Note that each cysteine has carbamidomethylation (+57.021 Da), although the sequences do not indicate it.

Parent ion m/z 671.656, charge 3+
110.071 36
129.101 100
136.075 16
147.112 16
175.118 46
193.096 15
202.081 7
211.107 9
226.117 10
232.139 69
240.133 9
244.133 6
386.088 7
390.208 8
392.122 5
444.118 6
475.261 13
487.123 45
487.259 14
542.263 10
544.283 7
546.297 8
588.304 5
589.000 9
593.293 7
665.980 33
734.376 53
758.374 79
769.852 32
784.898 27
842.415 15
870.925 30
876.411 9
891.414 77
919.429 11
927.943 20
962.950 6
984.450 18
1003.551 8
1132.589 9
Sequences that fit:
#1 ASNGDTPTHEDLTKNKER | near certain, 99%
Molecular formula: C81H133N27O33
Calculated monoisotopic mass: 2011.9559 Da
Intensity explained: 33%
Observed mass: 2011.946 Da
Residues the ladder does not order: A1-S2, P7-H9, D11-K14, N15-E17
Fragment annotation:
110.071 36 immonium H
129.101 100 none
136.075 16 none
147.112 16 none
175.118 46 y1
193.096 15 none
202.081 7 none
211.107 9 none
226.117 10 none
232.139 69 none
240.133 9 none
244.133 6 none
386.088 7 none
390.208 8 none
392.122 5 none
444.118 6 none
475.261 13 none
487.123 45 none
487.259 14 none
542.263 10 none
544.283 7 none
546.297 8 y4
588.304 5 none
589.000 9 none
593.293 7 none
665.980 33 precursor-NH3+++
734.376 53 y12++
758.374 79 none
769.852 32 none
784.898 27 y13++
842.415 15 y14++
870.925 30 y15++
876.411 9 none
891.414 77 none
919.429 11 y16-NH3++
927.943 20 y16++
962.950 6 y17-NH3++
984.450 18 none
1003.551 8 y8
1132.589 9 y9

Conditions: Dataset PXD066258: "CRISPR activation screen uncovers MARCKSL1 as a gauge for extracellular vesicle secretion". Sample: Homo sapiens. Protein cleavage by trypsin. Spectra were acquired by HCD fragmentation.